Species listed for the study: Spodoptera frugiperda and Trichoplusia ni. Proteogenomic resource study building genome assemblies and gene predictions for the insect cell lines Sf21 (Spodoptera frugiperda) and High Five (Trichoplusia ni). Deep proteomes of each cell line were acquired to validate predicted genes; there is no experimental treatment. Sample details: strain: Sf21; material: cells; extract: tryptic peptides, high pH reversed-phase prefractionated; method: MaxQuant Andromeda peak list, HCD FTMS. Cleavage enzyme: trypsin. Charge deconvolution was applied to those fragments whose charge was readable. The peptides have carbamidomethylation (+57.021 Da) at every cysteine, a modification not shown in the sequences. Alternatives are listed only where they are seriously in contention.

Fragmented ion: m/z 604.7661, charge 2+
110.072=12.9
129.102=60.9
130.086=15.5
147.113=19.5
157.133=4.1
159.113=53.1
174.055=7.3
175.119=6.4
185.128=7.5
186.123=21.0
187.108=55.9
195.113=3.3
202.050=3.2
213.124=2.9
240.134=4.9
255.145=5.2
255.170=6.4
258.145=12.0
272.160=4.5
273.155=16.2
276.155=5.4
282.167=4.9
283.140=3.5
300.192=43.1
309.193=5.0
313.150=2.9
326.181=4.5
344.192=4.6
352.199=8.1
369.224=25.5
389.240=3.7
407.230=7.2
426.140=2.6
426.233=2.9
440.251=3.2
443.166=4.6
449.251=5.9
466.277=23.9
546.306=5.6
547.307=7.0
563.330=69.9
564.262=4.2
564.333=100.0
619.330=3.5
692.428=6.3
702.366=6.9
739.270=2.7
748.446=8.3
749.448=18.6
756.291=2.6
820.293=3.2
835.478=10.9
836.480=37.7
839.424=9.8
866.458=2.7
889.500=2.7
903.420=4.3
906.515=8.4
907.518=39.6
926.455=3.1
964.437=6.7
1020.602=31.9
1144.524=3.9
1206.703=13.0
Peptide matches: {"W[+31.9898]SHM[+15.9949]TELEK": "40%", "other": "60%"}
Observed mass: 1207.518 Da
Fragment ions: y1 (147.113), y2 (276.155), y3 (389.240), y5 (619.330), y7 (903.420), b3 (443.166), b6 (820.293), y1-H2O (129.102), y1-NH3 (130.086), y2-H2O (258.145), y6-CH4SO (702.366), y7-CH4SO (839.424), y8-CH4SO (926.455), b6-CH4SO (756.291), immonium H (110.072)